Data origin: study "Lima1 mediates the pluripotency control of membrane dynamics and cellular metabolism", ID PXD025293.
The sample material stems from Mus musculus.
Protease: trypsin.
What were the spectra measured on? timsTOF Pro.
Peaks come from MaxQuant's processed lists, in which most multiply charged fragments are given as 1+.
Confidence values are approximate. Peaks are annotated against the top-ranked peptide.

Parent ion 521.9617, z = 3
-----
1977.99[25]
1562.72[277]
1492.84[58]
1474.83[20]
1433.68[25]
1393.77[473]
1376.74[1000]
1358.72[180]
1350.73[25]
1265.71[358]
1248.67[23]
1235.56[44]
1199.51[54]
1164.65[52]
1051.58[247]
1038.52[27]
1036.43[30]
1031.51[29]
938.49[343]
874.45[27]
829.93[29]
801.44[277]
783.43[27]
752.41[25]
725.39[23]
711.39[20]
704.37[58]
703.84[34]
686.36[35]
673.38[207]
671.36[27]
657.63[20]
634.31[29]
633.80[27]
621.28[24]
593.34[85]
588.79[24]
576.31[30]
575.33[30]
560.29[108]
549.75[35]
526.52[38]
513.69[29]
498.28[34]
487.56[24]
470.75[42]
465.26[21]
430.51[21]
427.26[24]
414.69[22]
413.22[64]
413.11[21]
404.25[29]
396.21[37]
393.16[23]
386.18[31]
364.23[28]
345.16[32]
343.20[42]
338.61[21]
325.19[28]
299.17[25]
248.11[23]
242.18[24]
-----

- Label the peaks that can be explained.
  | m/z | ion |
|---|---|
| 413.22 | y3 +HTR |
| 560.29 | y4 +F |
| 673.38 | y5 +L |
| 801.44 | y6 +Q |
| 938.49 | y7 +H |
| 1051.58 | y8 +L |
| 1164.65 | y9 +L |
| 1265.71 | y10 +T |
| 1393.77 | y11 +Q |
| 465.26 | y11^3 |
| 1492.84 | y12 +V |
| 498.28 | y12^3 |
| 299.17 | b3 +AVQ |
| 1248.67 | y10-NH3 |
| 1376.74 | y11-NH3 |
| 1474.83 | y12-H2O |
| 364.23 | internal LLH |

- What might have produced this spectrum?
  - AVQTLLHQLFHTR | 99%